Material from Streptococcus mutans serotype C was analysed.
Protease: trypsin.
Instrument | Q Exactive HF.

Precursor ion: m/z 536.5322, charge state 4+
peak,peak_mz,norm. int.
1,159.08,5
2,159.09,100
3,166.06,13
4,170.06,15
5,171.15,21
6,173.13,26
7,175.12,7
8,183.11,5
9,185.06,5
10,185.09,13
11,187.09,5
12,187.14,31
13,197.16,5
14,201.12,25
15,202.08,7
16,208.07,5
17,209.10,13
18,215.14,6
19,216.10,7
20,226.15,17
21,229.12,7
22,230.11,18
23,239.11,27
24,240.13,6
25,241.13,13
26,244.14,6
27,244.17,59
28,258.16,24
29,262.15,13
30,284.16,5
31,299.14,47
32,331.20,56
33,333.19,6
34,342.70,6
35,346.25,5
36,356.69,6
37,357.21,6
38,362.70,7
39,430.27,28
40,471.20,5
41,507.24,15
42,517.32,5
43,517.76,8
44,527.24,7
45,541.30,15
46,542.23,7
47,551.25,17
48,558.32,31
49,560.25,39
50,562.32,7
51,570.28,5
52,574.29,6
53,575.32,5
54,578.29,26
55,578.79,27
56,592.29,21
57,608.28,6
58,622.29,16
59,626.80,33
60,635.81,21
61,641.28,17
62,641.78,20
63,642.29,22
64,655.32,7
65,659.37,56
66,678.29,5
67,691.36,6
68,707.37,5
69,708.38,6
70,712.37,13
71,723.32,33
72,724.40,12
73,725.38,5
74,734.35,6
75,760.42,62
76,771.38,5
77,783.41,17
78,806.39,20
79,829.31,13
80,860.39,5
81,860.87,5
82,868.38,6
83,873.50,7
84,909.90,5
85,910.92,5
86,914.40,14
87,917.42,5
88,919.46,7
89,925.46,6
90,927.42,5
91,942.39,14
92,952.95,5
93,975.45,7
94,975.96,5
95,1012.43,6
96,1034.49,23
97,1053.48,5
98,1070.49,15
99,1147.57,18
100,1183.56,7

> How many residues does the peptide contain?
Residue count: 20.

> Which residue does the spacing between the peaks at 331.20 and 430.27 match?
Difference 99.07, in line with valine (V) (residue mass 99.07).

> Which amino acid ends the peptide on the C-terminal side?
K (lysine).

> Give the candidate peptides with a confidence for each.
{"KLDFAHAN[Deamidated]DGISLTTQVSPK": "95%"}

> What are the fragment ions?
y2 +PK = 244.17, y3 +S = 331.20, y4 +V = 430.27, y5 +Q = 558.32, y6 +T = 659.37, y7 +T = 760.42, y8 +L = 873.50, b3 +KLD = 357.21, b5 +FA = 575.32, b6 +H = 712.37, b6^2 = 356.69, b7 +A = 783.41, b9^2 +N[Deamidated]D = 507.24, b10 +G = 1070.49, b11 +I = 1183.56, b11^2 = 592.29, b12^2 +S = 635.81, y2-H2O = 226.15, y5-NH3 = 541.30, y14-H2O^2 = 707.37, b10-NH3 = 1053.48, b10-NH3^2 = 527.24, b12-H2O^2 = 626.80, b14-NH3^2 = 734.35, int. VSP = 284.16, int. DFAH = 471.20

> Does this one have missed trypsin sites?
Missed cleavages: 1; C-terminal to K1.

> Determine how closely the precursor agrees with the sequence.
Computed m/z 536.5312, giving +1.9 ppm error.

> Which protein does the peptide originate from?
Formate acetyltransferase (pfl, Q59934), residues 664 to 683.